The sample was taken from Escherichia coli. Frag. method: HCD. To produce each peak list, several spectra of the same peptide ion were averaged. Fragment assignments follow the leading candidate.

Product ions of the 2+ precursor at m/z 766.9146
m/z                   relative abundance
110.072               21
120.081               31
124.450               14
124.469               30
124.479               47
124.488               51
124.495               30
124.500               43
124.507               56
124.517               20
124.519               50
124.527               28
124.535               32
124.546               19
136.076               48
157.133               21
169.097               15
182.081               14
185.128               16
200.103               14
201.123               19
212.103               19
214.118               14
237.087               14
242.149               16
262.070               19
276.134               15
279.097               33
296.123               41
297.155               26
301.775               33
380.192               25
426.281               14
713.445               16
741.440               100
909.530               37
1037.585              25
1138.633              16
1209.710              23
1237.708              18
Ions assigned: {"y(1) +Y": 182.081, "y(2) +N": 296.123, "b(4)": 426.281, "b(7) +PAF": 741.440, "b(9) +PA": 909.530, "b(10) +Q": 1037.585, "b(11) +T": 1138.633, "b(12) +V": 1237.708, "y(2)-NH3": 279.097, "a(7)": 713.445, "a(12)": 1209.710, "PAQ internal": 297.155, "imm. F": 120.081, "imm. Y": 136.076}
Leading candidate: IGVRPAFPAQTVNY
Match confidence: 99%
Modified residues: none
Calculated monoisotopic mass: 1531.8147 Da
Explained intensity: 39%
Cleavages seen: 7 of 13
Taxon: Escherichia coli